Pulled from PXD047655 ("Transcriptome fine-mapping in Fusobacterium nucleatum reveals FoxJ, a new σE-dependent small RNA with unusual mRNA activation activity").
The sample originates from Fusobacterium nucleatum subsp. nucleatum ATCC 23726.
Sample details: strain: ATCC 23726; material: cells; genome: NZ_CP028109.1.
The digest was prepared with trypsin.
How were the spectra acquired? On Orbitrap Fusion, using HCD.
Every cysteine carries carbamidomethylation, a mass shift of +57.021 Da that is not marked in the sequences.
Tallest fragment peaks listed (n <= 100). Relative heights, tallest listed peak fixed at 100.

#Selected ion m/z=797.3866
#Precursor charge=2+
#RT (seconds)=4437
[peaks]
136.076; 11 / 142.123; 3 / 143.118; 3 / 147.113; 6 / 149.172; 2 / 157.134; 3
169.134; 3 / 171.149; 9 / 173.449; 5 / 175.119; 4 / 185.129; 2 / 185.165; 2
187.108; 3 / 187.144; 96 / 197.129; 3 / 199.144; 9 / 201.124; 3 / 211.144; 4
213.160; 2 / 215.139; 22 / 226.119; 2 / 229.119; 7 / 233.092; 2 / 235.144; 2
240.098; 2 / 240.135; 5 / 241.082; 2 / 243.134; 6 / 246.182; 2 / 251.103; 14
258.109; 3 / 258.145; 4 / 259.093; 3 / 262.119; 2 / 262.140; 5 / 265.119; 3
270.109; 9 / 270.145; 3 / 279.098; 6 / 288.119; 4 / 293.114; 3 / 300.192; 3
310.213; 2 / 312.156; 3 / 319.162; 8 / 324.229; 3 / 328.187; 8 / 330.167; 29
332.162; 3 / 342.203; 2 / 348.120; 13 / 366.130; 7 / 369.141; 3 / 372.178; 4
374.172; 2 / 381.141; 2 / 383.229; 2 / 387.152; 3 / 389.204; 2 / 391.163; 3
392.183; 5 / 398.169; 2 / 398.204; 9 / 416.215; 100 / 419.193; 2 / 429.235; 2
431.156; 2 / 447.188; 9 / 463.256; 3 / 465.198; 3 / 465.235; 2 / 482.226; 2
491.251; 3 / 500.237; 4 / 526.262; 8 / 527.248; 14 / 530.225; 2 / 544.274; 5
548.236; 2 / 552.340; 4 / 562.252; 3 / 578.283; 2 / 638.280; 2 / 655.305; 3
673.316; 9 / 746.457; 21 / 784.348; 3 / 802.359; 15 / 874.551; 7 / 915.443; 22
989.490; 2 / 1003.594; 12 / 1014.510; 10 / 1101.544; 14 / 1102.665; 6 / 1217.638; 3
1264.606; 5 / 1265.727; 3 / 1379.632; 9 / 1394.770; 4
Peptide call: TIDYSVLEEQPGDK (0.99)
Modifications: none; Formula: C69H108N16O27; Bond coverage: 12 of 13; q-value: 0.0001; Protein's organism: Fusobacterium nucleatum; Precursor neutral mass: 1592.759 Da; Order taken from the database: T1-I2
Fragment matches: 147.11 [y1], 262.14 [y2], 319.16 [y3], 416.22 [y4], 544.27 [y5], 673.32 [y6], 802.36 [y7], 915.44 [y8], 1014.51 [y9], 1101.54 [y10], 1264.61 [y11], 1379.63 [y12], 215.14 [b2], 330.17 [b3], 398.20 [y4-H2O], 526.26 [y5-H2O], 527.25 [y5-NH3], 655.31 [y6-H2O], 784.35 [y7-H2O], 197.13 [b2-H2O], 312.16 [b3-H2O], 562.25 [b5-H2O], 187.14 [a2], 185.17 [int. VL-CO], 187.11 [int. SV], 201.12 [int. ID-CO], 213.16 [int. VL], 226.12 [int. QP], 229.12 [int. ID], 233.09 [int. YS-H2O], 240.10 [int. EQ-H2O], 241.08 [int. EE-H2O], 243.13 [int. LE], 251.10 [int. YS], 258.11 [int. EQ], 259.09 [int. EE], 270.11 [int. PGD], 279.10 [int. DY], 300.19 [int. SVL], 342.20 [int. VLE], 348.12 [int. DYS-H2O], 366.13 [int. DYS], 369.14 [int. EEQ-H2O], 372.18 [int. LEE], 387.15 [int. EEQ], 392.18 [int. IDY], 398.17 [int. QPGD], 429.24 [int. SVLE], 463.26 [int. YSVL], 465.20 [int. DYSV], 500.24 [int. LEEQ], 136.08 [imm. Y]